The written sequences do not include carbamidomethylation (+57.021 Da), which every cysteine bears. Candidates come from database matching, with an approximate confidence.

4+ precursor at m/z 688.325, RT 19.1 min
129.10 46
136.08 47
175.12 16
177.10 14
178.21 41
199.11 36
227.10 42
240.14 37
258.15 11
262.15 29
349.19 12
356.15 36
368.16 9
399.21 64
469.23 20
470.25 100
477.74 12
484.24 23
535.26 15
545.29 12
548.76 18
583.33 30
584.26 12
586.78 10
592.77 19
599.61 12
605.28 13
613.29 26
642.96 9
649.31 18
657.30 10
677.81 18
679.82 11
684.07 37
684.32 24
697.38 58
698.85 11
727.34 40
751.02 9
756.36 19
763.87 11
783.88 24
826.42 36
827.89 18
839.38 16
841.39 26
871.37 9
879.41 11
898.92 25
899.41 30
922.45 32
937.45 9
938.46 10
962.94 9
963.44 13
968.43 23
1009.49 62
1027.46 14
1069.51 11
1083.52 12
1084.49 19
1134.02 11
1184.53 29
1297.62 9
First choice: PEEKPEEEKEEVIDDQENLAHSR
Confidence in the match: almost certain
Formula: C114H180N32O47; Share of listed intensity explained: 75%; Backbone bonds with an ion: 19 of 22; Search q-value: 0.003; From protein: Histone-lysine N-methyltransferase SETD5 (SETD5, Q9C0A6); Residues: 485-507; Taxon: Homo sapiens; Precursor neutral mass: 2749.271 Da; Termini: one end was not made by the enzyme; Order not shown by the fragments: P1-E2, P5-E7
Ion assignments:
* 175.12 = y1
* 199.11 = a2
* 227.10 = b2
* 240.14 = EK-H2O internal
* 258.15 = EK internal
* 262.15 = y2
* 349.19 = y6++
* 356.15 = b3
* 399.21 = y3
* 469.23 = y8-NH3++
* 470.25 = y4
* 477.74 = y8++
* 484.24 = b4
* 535.26 = y9++
* 548.76 = b9++
* 583.33 = y5
* 584.26 = y10-NH3++
* 592.77 = y10++
* 599.61 = b15+++
* 613.29 = b10++
* 649.31 = y11++
* 677.81 = b11++
* 684.07 = precursor-NH3++++
* 684.32 = precursor-NH3++++ iso1
* 697.38 = y6
* 698.85 = y12++
* 727.34 = b12++
* 756.36 = y19+++
* 783.88 = b13++
* 826.42 = y7
* 827.89 = y14++
* 839.38 = b7
* 841.39 = b14++
* 898.92 = b15++
* 899.41 = b15++ iso1
* 937.45 = y8-NH3
* 938.46 = y8-NH3 iso1
* 962.94 = b16++
* 963.44 = b16++ iso1
* 968.43 = b8
* 1027.46 = b17++
* 1069.51 = y9
* 1084.49 = b18++
* 1134.02 = y19++
* 1184.53 = y10
* 1297.62 = y11

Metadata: Species of origin: Homo sapiens. Sample conditions: material: cells; genotype: overexpression of Flag-tagged SETD5 and OGT; treatment: Thiamet-G (OGA inhibitor); extract: anti-FLAG immunoprecipitation, SETD5 gel band in-gel tryptic digest. Protease: trypsin. Peptides were fragmented with HCD and the spectra were recorded on Orbitrap Fusion Lumos.